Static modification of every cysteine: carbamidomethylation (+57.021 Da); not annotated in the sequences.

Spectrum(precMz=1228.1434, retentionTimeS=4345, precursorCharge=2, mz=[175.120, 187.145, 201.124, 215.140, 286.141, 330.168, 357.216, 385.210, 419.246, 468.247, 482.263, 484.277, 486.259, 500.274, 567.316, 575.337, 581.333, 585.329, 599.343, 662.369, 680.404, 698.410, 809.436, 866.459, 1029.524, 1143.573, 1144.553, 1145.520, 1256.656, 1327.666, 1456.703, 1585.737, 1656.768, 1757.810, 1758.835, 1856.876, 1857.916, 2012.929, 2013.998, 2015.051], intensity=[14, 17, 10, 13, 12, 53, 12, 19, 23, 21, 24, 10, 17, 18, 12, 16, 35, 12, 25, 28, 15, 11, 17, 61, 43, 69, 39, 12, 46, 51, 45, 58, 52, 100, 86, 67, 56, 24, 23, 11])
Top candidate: TIDIGVVTAEEALNYGFSGVMLR [99%]
Error: +10.5 ppm; Explained intensity: 46%; Protein's organism: Homo sapiens; Residues whose order the peaks leave open: T1-I2, I4-G5, T8-A12, G19-V20, M21-L22
Peaks accounted for:
1143.573: y10
866.459: y8
330.168: b3
1256.656: y11
1029.524: y9
581.333: b6-H2O
662.369: y6
599.343: b6
482.263: b5-H2O
419.246: y3
385.210: int(DIGV)
500.274: b5
187.145: a2
809.436: y7
575.337: y5
680.404: b7-H2O
175.120: y1
215.140: b2
286.141: int(DIG)
357.216: int(GVVT)
698.410: b7
201.124: int(VT)

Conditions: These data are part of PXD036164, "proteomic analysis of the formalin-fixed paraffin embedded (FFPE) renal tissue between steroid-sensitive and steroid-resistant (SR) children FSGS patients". Taxon: Homo sapiens. Sample conditions: material: kidney biopsy, formalin-fixed paraffin-embedded; clinical group: focal segmental glomerulosclerosis (children). Protein digestion was performed with trypsin. The spectra come from Q Exactive HF, and fragmentation was by HCD.